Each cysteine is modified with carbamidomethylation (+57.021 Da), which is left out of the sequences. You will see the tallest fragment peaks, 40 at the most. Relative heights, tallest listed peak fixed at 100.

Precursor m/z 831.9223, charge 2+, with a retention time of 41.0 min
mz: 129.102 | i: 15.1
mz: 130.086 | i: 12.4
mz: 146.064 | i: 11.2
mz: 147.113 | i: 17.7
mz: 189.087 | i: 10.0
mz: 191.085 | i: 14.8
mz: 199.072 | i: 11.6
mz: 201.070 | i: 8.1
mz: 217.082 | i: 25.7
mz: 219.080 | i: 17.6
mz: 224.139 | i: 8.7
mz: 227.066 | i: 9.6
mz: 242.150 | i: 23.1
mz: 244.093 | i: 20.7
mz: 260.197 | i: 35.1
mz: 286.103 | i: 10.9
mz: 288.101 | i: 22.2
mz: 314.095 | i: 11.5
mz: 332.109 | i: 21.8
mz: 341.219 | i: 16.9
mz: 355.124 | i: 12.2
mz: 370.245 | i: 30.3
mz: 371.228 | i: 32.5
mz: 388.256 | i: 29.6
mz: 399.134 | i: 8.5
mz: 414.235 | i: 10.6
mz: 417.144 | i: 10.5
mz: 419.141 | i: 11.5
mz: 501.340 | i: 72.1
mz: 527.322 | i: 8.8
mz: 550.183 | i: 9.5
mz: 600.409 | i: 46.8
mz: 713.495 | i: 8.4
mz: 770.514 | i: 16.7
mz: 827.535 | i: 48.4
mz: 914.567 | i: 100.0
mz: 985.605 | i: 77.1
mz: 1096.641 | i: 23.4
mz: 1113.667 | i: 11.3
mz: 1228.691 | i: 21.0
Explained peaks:
- y9, 914.567
- y10, 985.605
- y4, 501.340
- y8, 827.535
- y5, 600.409
- y2, 260.197
- y3-NH3, 371.228
- y3-H2O, 370.245
- y3, 388.256
- internal-SE, 217.082
- y11-NH3, 1096.641
- internal-LQ, 242.150
- b3-H2O, 288.101
- internal-SED, 332.109
- y12, 1228.691
- internal-DQ, 244.093
- y1, 147.113
- b2, 219.080
- internal-VLQ, 341.219
- y7, 770.514
- y1-H2O, 129.102
- a2, 191.085
- y1-NH3, 130.086
- internal-SE-H2O, 199.072
- internal-SSED, 419.141
- y11, 1113.667
- b4-H2O, 417.144
- internal-SE-CO, 189.087
- b5, 550.183
- y6, 713.495
- b2-H2O, 201.070
Proposed sequence: MSSEDQASGGIVLQLK
Match confidence: very high
PTMs: none; Molecular formula: C69H119N19O26S; Monoisotopic mass: 1661.8294 Da; Error: +0.4 ppm; Share of listed intensity explained: 90%; Protein's organism: Homo sapiens; Precursor neutral mass: 1661.830 Da

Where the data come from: The sample analysed here came from Homo sapiens. The fragmentation method was HCD.